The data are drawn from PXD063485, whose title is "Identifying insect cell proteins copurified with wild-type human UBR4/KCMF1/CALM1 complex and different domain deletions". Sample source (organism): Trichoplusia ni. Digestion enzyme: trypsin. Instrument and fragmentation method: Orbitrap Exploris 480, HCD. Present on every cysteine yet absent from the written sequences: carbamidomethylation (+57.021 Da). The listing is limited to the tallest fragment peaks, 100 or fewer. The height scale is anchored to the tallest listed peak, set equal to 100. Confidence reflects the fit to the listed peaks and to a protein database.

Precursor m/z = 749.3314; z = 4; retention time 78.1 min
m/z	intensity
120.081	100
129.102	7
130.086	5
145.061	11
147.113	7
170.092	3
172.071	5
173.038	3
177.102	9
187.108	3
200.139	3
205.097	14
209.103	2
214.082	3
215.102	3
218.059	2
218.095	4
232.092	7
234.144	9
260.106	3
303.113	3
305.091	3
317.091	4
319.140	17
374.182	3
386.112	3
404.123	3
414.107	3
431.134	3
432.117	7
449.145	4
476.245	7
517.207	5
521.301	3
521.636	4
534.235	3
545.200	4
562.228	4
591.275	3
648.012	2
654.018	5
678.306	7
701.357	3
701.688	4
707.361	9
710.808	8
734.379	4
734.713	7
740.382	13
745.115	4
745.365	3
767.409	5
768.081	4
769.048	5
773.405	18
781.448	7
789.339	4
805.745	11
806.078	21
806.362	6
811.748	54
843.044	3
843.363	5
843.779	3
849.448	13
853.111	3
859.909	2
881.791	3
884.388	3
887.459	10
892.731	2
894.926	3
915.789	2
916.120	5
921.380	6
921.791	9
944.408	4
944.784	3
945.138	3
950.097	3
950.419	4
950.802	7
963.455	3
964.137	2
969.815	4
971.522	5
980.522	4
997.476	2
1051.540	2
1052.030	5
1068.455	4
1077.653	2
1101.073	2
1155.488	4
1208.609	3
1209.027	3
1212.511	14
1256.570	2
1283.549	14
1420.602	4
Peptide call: FGNMQDFNDHALAIHAGSFDQSDNQSK
Estimated probability: 99%
Formula: C127H184N38O45S
Theoretical neutral mass: 2993.2998 Da
Intensity explained: 40%
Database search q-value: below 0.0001
From protein: Zinc finger protein Xfin-like (LOC113504581, A0A7E5WRG6)
Protein's organism: Trichoplusia ni
Observed mass: 2993.296 Da
Residues the ladder does not order: F1-G2, M4-Q5, D6-D9, A11-I14, N24-Q25
Assigned peaks: y1 147.113, y2 234.144, y4 476.245, y5 591.275, y6 678.306, y7 806.362, y8 921.380, y9 1068.455, y10 1155.488, y11 1212.511, y12 1283.549, y13 1420.602, y13++ 710.808, y17++ 894.926, y18++ 963.455, y22++ 1209.027, y24+++ 892.731, b2 205.097, b3 319.140, y1-H2O 129.102, y1-NH3 130.086, y7-NH3 789.339, a2 177.102, int(GNM) 303.113, imm(F) 120.081